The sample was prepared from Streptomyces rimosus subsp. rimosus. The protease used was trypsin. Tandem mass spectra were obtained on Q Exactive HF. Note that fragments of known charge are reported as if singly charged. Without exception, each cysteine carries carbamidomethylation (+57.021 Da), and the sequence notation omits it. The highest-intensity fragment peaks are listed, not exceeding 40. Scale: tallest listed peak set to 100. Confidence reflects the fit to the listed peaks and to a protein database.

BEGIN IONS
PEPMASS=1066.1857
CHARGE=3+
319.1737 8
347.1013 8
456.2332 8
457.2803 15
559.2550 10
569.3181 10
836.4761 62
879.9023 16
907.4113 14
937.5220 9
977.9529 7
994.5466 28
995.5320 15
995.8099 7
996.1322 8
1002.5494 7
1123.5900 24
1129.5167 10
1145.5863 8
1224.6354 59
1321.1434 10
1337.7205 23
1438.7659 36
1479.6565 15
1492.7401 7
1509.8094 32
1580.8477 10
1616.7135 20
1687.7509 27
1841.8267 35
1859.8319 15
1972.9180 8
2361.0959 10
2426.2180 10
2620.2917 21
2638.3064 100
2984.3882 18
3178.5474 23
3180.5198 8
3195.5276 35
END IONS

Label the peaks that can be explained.
- 319.1737: y3 +GSR
- 456.2332: y4 +H
- 569.3181: y5 +L
- 836.4761: y8 +PGI
- 937.5220: y9 +T
- 994.5466: y10 +G
- 1123.5900: y11 +E
- 1224.6354: y12 +T
- 1337.7205: y13 +L
- 1438.7659: y14 +T
- 1509.8094: y15 +A
- 1580.8477: y16 +A
- 1145.5863: y23 2+
- 2638.3064: y27
- 2984.3882: y30 +GCE
- 559.2550: b5
- 907.4113: b9
- 1479.6565: b15
- 1616.7135: b16 +H
- 1687.7509: b17 +A
- 879.9023: b18 2+ +A
- 1859.8319: b19 +T
- 1972.9180: b20 +L
- 2361.0959: b24
- 2620.2917: y27-H2O
- 1841.8267: b19-H2O
- 977.9529: b20-H2O 2+
- 347.1013: GCE internal

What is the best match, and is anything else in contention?
1. LVGCEPGGHGVETGEHAATLTEGTPGILHGSR [99%]

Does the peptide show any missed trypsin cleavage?
No missed sites.

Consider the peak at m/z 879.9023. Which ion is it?
The signal at m/z 879.9023 is annotated b18 2+: the first 18 residues (LVGCEPGGHGVETGEHAA), charge 2+.

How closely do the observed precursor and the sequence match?
Calculation gives m/z 1066.1862, hence an error of -0.5 ppm.